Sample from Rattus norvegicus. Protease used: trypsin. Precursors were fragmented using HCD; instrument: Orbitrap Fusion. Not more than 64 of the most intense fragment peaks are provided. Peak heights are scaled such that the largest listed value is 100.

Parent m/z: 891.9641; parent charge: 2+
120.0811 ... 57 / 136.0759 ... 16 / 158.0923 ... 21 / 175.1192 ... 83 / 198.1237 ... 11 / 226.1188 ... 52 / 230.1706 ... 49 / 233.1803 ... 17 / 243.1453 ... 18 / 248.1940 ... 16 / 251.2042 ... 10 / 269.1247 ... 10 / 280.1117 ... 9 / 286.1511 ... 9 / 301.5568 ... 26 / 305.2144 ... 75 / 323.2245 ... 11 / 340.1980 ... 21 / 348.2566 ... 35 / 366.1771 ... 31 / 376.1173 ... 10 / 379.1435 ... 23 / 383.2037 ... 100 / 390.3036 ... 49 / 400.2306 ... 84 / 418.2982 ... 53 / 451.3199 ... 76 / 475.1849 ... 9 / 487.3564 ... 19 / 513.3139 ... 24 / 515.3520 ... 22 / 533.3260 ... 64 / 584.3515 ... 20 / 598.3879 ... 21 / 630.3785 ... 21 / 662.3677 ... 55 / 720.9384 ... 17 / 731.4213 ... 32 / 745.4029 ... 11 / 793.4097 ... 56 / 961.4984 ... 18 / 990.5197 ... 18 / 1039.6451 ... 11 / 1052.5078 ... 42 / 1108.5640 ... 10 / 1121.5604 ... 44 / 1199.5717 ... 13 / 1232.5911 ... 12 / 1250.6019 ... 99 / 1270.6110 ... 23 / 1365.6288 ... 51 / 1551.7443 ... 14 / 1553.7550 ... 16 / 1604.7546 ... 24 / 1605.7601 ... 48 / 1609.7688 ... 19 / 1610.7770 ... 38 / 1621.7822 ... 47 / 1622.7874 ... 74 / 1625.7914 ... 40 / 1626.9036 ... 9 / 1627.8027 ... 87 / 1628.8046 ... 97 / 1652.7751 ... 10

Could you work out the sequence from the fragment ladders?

A precursor at m/z 891.9641 with charge 2+ means a neutral mass of 1781.914 Da.

y-ion ladder, read starting at the C-terminus, from H2O plus a proton (19.018):
y1 175.1192: +156.1014 = R
y3 400.2306: +225.1114 = a gap (could be P + Q, in either order)
y4 513.3139: +113.0833 = L/I
y5 584.3515: +71.0376 = A
y6 731.4213: +147.0698 = F
y8 990.5197: +259.0984 = a gap (could be C(+57.02) + V, or M + Q, in either order)
y9 1121.5604: +131.0407 = M
y10 1250.6019: +129.0415 = E
y11 1365.6288: +115.0269 = D
Gap between the last y ion and the whole peptide (MH+): 417.29 = L/I with the terminal +304.21

With a proton (1.007) as the starting point, the b ladder from the N-terminus reads:
b1 418.2982: +417.2909 = L/I with the terminal +304.21
b2 533.3260: +115.0278 = D
b3 662.3677: +129.0417 = E
b4 793.4097: +131.0420 = M
b6 1052.5078: +259.0981 = a gap (could be C(+57.02) + V, or M + Q, in either order)
b7 1199.5717: +147.0639 = F
b8 1270.6110: +71.0393 = A

Partial sequence: [TMTpro]-LDEM[259.0981]FAL[225.1114]R. I and L are not distinguished.

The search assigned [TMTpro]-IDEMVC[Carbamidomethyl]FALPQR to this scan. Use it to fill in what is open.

The gap of 259.0981 is VC[Carbamidomethyl], calculated 259.099.
The gap of 225.1114 is PQ, calculated 225.111.
The whole peptide comes to 1781.913 Da, against 1781.914 measured.

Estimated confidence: very strong, 99%
Fragment matches:
y3-NH3	383.2037
y10	1250.6019
y3	400.2306
y1	175.1192
whole tag	305.2144
b2	533.3260
imm(F)	120.0811
b4	793.4097
b3	662.3677
b1	418.2982
int. PQ	226.1188
y11	1365.6288
a1	390.3036
y9	1121.5604
b6	1052.5078
y6	731.4213
y4	513.3139
b8	1270.6110
int. C[Carbamidomethyl]FA	379.1435
y1-NH3	158.0923
y5	584.3515
y8	990.5197
b7	1199.5717
y10-H2O	1232.5911
int. PQ-CO	198.1237
int. DEM	376.1173
y2-NH3	286.1511
int. DEMV	475.1849